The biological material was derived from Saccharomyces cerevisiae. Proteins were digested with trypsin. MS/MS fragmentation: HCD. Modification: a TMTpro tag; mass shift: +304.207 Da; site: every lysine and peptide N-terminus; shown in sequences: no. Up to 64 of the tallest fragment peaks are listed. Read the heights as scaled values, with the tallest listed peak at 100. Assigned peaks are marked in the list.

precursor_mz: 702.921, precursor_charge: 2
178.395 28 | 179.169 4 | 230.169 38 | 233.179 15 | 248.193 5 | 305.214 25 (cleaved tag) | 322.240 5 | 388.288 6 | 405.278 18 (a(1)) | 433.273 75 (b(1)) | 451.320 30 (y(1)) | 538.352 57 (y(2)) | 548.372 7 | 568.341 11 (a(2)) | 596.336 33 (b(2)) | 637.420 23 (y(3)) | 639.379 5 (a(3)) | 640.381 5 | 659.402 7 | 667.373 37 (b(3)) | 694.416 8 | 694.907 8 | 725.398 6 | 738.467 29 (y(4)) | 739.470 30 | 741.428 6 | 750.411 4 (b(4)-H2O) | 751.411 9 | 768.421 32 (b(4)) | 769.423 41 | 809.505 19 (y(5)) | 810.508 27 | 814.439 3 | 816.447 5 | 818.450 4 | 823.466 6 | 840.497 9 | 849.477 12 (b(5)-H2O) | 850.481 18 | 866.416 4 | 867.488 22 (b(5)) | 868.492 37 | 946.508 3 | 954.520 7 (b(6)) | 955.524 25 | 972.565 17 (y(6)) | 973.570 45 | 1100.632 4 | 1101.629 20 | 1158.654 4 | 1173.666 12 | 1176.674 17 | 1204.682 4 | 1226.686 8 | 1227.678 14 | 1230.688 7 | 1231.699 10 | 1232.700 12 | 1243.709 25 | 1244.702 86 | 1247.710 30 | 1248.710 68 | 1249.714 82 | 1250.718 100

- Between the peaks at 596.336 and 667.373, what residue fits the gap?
  Delta = 71.037; match: alanine (A) (residue mass 71.037).

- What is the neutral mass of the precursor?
  1403.827 Da, where the mass equals 2 times (m/z − 1.00728).

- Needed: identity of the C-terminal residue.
  Lysine (K)

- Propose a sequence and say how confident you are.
  - QYATVSK | 0.99

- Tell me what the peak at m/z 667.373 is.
  The annotation at m/z 667.373 is b(3), which stands for the first 3 residues (QYA), charge 1+.

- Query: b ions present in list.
  b1, b2, b3, b4, b5 and b6.